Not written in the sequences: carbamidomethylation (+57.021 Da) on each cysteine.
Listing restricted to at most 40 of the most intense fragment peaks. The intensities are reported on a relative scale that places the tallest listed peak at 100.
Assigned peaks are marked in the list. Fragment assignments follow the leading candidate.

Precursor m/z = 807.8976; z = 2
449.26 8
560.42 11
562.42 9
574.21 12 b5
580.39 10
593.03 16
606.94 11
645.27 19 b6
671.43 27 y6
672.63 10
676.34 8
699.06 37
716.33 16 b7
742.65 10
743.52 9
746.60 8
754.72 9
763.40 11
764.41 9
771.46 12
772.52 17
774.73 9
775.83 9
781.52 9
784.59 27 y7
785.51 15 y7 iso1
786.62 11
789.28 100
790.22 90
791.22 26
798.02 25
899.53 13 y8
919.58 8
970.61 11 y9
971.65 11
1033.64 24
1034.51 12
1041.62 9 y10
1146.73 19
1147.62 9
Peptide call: [Formyl]-SAEEEAADLPTKPTK 20%; S[Formyl]AEEEAADLPTKPTK 5%; none of these 75%
These differ only in where the modification sits.

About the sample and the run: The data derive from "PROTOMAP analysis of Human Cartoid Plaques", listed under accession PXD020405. organism=Homo sapiens. Sample details: material: carotid atherosclerotic plaque tissue; clinical group: carotid atherosclerosis; method: SDS-PAGE in-gel tryptic digest, label-free LC-MS/MS; fraction: gel band 20. Enzymatic digestion was performed using trypsin. Ion dissociation was performed by CID. Fragment masses are of low resolution, good to about 0.5 m/z.